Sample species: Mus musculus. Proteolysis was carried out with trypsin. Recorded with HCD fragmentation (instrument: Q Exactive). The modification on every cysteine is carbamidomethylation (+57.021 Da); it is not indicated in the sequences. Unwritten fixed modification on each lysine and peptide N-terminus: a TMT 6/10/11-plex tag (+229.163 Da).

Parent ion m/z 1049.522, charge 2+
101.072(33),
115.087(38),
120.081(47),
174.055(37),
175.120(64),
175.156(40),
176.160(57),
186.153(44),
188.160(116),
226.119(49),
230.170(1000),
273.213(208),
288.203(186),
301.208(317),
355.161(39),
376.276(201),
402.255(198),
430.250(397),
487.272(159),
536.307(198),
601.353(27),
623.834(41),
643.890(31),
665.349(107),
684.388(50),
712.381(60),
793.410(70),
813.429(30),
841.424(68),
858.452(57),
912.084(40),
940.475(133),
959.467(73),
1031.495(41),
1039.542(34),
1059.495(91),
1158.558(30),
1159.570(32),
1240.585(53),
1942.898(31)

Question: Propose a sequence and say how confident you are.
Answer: AEGPQEW[Dioxidation]VFQECK
ID confidence: high

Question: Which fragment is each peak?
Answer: y1 = 376.276, y2 = 536.307, y3 = 665.349, y4 = 793.410, y5 = 940.475, y6 = 1039.542, b1 = 301.208, b2 = 430.250, b3 = 487.272, b5 = 712.381, b6 = 841.424, b7 = 1059.495, b8 = 1158.558, y7-NH3 = 1240.585, a1 = 273.213, a2 = 402.255, a5 = 684.388, a6 = 813.429, a7 = 1031.495, int PQ = 226.119, int PQE = 355.161, Q immonium = 101.072, F immonium = 120.081, whole tag = 230.170, b8 iso1 = 1159.570

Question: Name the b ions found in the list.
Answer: b1, b2, b3, b5, b6, b7 and b8.

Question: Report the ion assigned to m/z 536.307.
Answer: The identity of the m/z 536.307 peak is y2: the last 2 residues (CK), charge 1+.

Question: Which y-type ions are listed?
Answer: y1, y2, y3, y4, y5 and y6.

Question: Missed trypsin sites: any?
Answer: It has none.